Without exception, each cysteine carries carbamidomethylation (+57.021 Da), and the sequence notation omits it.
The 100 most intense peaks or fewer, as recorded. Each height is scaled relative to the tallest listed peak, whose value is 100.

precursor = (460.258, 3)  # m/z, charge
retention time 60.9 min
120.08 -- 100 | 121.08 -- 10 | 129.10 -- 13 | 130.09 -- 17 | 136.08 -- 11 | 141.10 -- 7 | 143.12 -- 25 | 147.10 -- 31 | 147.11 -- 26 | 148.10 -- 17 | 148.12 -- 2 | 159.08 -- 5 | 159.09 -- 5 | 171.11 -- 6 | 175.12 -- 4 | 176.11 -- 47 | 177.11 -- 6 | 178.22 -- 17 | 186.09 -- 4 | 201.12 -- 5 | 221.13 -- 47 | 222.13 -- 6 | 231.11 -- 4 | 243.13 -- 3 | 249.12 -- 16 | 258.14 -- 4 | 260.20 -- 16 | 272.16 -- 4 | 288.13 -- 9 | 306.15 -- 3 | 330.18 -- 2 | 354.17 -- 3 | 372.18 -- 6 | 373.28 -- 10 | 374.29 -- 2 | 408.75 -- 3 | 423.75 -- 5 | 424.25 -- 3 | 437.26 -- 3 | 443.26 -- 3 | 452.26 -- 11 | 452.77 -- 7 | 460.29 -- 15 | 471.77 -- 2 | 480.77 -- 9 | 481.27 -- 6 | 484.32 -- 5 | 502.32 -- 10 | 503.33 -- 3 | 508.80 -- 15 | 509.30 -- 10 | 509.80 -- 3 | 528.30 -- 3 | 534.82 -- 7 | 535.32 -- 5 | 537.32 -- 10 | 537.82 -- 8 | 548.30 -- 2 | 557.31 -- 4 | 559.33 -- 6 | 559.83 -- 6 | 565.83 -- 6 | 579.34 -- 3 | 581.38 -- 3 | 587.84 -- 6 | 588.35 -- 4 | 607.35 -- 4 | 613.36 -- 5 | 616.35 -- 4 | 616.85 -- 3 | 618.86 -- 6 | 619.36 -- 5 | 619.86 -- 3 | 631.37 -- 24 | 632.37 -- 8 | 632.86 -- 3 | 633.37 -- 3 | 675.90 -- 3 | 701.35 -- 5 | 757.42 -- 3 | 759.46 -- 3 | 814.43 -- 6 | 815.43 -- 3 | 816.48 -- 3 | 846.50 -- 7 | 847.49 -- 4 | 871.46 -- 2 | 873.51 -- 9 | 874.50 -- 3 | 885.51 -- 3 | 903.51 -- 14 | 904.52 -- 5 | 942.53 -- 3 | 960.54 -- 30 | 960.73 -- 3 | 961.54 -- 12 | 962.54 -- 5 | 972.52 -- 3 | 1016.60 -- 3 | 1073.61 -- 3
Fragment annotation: 147.11 = y_1 +K | 260.20 = y_2 +L | 373.28 = y_3 +L | 502.32 = y_4 +E | 631.37 = y_5 +E | 873.51 = y_6 +K(gg) | 437.26 = y_6(2+) | 960.54 = y_7 +S | 480.77 = y_7(2+) | 537.32 = y_8(2+) +L | 565.83 = y_9(2+) +G | 616.35 = y_10(2+) +T | 249.12 = b_2 +FT | 306.15 = b_3 +G | 129.10 = y_1-H2O | 130.09 = y_1-NH3 | 613.36 = y_5-H2O | 942.53 = y_7-H2O | 471.77 = y_7-H2O(2+) | 528.30 = y_8-H2O(2+) | 557.31 = y_9-NH3(2+) | 607.35 = y_10-H2O(2+) | 231.11 = b_2-H2O | 288.13 = b_3-H2O | 221.13 = a_2 | 143.12 = int GL-CO | 159.08 = int TG | 171.11 = int GL | 201.12 = int LS | 243.13 = int EL | 258.14 = int GLS | 272.16 = int TGL | 330.18 = int SK(gg) | 354.17 = int EEL-H2O | 372.18 = int EEL | 443.26 = int LSK(gg) | 120.08 = F immonium | 121.08 = F immonium+i | 148.12 = y_1+i | 222.13 = a_2+i | 374.29 = y_3+i | 481.27 = y_7(2+)+i | 503.33 = y_4+i | 537.82 = y_8(2+)+i | 616.85 = y_10(2+)+i | 632.37 = y_5+i | 633.37 = y_5+2i | 874.50 = y_6+i | 961.54 = y_7+i | 962.54 = y_7+2i
Match: FTGLSK(gg)EELLK
Reliability: high
Modifications: a diglycine remnant of ubiquitin on K6 | Bond coverage: 10 of 10 | Precursor neutral mass: 1377.752 Da

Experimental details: The sample originates from Homo sapiens. Conditions of this sample: strain: HEK293T; material: cells; genotype: mysterin RING finger mutant (H4014N) overexpression; extract: K-ε-GG ubiquitin remnant peptide enrichment. The digesting enzyme was trypsin. The instrument was Orbitrap Fusion Lumos, and the fragmentation method was HCD.